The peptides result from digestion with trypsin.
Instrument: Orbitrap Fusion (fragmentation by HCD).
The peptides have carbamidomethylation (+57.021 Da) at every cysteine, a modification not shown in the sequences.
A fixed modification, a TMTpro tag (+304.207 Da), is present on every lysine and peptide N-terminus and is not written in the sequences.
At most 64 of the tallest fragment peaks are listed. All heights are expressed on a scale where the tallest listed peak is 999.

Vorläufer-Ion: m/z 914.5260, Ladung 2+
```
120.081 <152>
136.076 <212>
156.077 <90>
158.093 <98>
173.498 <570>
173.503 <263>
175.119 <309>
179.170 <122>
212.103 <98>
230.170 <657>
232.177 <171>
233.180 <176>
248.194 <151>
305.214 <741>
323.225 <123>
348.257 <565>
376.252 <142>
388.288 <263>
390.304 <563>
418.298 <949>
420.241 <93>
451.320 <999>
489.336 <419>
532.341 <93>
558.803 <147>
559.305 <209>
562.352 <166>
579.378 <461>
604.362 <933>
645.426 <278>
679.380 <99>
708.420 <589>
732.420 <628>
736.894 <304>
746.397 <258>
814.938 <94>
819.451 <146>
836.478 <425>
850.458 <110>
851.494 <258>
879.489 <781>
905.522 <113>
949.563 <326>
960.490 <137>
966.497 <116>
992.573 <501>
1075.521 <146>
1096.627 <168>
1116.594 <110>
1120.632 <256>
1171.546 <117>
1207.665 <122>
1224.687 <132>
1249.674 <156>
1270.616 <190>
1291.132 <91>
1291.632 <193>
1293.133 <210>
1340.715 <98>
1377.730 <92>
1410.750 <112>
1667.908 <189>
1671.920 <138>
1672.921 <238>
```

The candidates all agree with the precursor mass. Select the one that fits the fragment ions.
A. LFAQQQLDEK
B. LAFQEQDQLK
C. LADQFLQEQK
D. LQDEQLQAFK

Answer: C
Matching the b and y ions to the spectrum gives 4 for A, 5 for B, 17 for C and 4 for D.

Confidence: 99%
Peak identities: 120.081 is imm. F; 305.214 is whole tag; 390.304 is a1+; 418.298 is b1+; 451.320 is y1+; 489.336 is b2+; 562.352 is y2-NH3+; 579.378 is y2+; 604.362 is b3+; 708.420 is y3+; 732.420 is b4+; 819.451 is y4-NH3+; 836.478 is y4+; 851.494 is a5+; 879.489 is b5+; 905.522 is p-H2O++; 949.563 is y5+; 992.573 is b6+; 1096.627 is y6+; 1120.632 is b7+; 1207.665 is y7-NH3+; 1224.687 is y7+; 1249.674 is b8+; 1377.730 is b9+; 1410.750 is y9+